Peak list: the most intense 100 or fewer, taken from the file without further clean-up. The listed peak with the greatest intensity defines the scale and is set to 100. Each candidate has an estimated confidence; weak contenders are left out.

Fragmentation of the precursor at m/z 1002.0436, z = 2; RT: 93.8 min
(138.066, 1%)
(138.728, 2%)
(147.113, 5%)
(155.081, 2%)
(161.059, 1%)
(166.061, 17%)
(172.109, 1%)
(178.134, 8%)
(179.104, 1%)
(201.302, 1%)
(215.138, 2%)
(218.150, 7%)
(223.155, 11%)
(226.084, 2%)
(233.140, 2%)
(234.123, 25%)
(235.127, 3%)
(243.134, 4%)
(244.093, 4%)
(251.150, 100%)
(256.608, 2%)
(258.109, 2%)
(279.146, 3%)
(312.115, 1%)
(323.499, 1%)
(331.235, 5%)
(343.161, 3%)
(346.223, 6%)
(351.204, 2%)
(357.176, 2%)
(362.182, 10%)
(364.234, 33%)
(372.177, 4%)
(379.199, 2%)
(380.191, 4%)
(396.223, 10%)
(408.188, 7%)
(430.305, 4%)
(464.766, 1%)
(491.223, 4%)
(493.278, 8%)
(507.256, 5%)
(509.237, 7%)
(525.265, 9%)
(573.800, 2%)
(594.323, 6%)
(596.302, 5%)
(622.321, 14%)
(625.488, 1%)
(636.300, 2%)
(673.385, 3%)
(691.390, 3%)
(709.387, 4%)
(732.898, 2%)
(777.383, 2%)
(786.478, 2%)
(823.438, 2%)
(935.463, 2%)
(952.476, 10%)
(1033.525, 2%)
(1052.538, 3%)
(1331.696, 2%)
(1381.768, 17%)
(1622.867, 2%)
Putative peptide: IHLEEPGLQEALNEVIAK - 0.99
Matched intensity: 71%; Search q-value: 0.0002; Organism: Priestia megaterium
Ions assigned:
* 251.150 = b2
* 364.234 = b3
* 1381.768 = y13
* 622.321 = b5
* 223.155 = a2
* 396.223 = internal-PGLQ
* 362.182 = internal-HLE-H2O
* 525.265 = internal-PGLQE
* 493.278 = b4
* 509.237 = internal-HLEE
* 218.150 = y2
* 346.223 = b3-H2O
* 594.323 = a5
* 331.235 = y3
* 596.302 = internal-PGLQEA
* 147.113 = y1
* 372.177 = internal-LEE
* 244.093 = internal-NE
* 430.305 = y4
* 380.191 = internal-HLE
* 243.134 = internal-LE
* 343.161 = internal-NEV
* 673.385 = y6
* 691.390 = y13 2+
* 215.138 = internal-LE-CO
* 573.800 = b10 2+
* 786.478 = y7
* 155.081 = internal-PG
* 233.140 = b2-H2O
* 258.109 = internal-QE
* 357.176 = internal-LNE
* 226.084 = internal-NE-H2O

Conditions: Material from Priestia megaterium NBRC 15308 = ATCC 14581 was analysed. The study examines the expression of two isoleucyl-tRNA synthetase genes (ileS1, constitutive; ileS2, stress-induced and conferring mupirocin resistance) in Priestia megaterium. Cells were grown under control conditions and with mupirocin, and their proteomes were analysed. Sample conditions: strain: NBRC 15308 (ATCC 14581). The digestion used trypsin. Instrument of acquisition: Q Exactive.